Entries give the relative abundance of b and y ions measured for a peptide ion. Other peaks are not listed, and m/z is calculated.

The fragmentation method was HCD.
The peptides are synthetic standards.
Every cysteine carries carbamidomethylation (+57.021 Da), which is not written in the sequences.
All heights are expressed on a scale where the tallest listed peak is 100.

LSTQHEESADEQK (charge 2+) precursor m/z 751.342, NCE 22
147.113 15 y1
275.171 47 y2
404.214 49 y3
430.230 10 b4
519.241 9 y4
567.289 29 b5
590.278 10 y5
600.760 7 y10^2
651.284 100 y11^2
677.310 29 y6
678.289 10 b12^2
694.800 41 y12^2
696.331 38 b6
806.353 33 y7
825.374 29 b7
935.395 43 y8
983.443 15 b9
1072.454 72 y9
1098.470 58 b10
1227.512 65 b11
1355.571 32 b12

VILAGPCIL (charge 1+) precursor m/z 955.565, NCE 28
213.160 10 b2
326.244 15 b3
397.281 7 b4
405.217 6 y3
454.302 9 b5
502.269 100 y4
551.355 4 b6
559.291 58 y5
630.328 44 y6
711.386 33 b7
743.412 39 y7
824.470 31 b8
856.496 2 y8

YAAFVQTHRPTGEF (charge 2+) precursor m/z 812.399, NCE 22
235.108 12 b2
306.145 32 b3
453.213 28 b4
550.251 65 y5
552.282 25 b5
586.296 19 y10^2
636.828 14 b11^2
659.831 54 y11^2
665.339 12 b12^2
680.340 20 b6
695.349 98 y12^2
706.352 41 y6
729.860 100 b13^2
730.868 19 y13^2
781.388 16 b7
843.411 38 y7
918.447 19 b8
944.458 46 y8
1072.517 71 y9
1074.548 57 b9
1171.585 35 y10
1389.691 4 y12

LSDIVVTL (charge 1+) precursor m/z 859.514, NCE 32
201.123 20 b2
233.150 13 y2
316.150 100 b3
332.218 2 y3
429.234 45 b4
528.303 38 b5
627.371 5 b6
728.419 1 b7

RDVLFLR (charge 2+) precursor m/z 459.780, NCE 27
175.119 100 y1
272.135 24 b2
288.203 4 y2
316.182 2 b5^2
371.204 7 b3
435.271 7 y3
484.288 27 b4
548.355 11 y4
631.356 60 b5
647.424 34 y5
744.440 67 b6
762.451 33 y6

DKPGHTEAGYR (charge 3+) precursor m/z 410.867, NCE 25
175.119 2 y1
244.129 5 b2
268.135 3 b5^2
318.659 2 b6^2
348.669 1 y6^2
383.180 1 b7^2
395.204 5 y3
417.199 21 y7^2
445.709 9 y8^2
466.241 15 y4
494.236 100 y9^2
535.262 3 b5
595.283 11 y5
696.331 15 y6
833.390 2 y7
890.411 3 y8